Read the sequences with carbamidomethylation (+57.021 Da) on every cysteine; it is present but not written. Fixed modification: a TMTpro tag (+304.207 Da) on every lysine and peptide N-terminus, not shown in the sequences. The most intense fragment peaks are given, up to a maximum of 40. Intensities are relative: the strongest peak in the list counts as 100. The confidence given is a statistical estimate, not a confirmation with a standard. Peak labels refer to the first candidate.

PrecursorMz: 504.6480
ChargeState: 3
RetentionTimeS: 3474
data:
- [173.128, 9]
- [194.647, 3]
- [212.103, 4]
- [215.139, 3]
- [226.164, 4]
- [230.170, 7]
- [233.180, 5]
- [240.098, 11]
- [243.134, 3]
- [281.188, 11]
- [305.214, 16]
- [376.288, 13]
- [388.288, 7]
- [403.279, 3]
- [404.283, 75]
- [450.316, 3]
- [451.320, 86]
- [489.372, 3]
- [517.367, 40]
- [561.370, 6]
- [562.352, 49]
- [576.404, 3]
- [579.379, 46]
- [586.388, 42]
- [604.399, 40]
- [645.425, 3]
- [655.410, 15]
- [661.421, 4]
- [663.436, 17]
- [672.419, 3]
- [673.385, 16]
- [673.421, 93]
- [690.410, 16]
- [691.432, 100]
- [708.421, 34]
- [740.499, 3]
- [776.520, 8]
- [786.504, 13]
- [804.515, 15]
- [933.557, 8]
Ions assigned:
* 215.14 = internal IE-CO
* 226.16 = y1(2+)
* 243.13 = internal IE
* 305.21 = whole tag
* 376.29 = a1
* 404.28 = b1
* 451.32 = y1
* 489.37 = a2
* 517.37 = b2
* 561.37 = y2-H2O
* 562.35 = y2-NH3
* 576.40 = a3
* 579.38 = y2
* 586.39 = b3-H2O
* 604.40 = b3
* 663.44 = a4
* 673.42 = b4-H2O
* 690.41 = y3-H2O
* 691.43 = b4
* 708.42 = y3
* 776.52 = a5
* 786.50 = b5-H2O
* 804.52 = b5
* 933.56 = b6
Best candidate: VISSIEQK
Estimated confidence: high
Lower-ranked matches: VLSSIEQK (very low)
These differ only by I and L, which have the same mass.
Modified residues: only the fixed ones
Calculated mass: 1510.9216 Da
Mass error: +0.4 ppm
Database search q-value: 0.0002
Observed mass: 1510.922 Da
Stretches of unproven order: none

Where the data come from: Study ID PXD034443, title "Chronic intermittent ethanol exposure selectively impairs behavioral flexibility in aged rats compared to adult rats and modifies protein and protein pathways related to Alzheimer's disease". The specimen is from Rattus norvegicus. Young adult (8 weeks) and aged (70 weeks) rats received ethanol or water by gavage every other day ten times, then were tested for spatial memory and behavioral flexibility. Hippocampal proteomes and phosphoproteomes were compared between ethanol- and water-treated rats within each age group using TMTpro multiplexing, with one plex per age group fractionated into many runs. Sample details: material: hippocampus; time: aged (70 weeks old at start); tmt mix: ethanol gavage and water gavage rats; fraction: 9. Proteins were digested with trypsin. These spectra were measured on Q Exactive HF.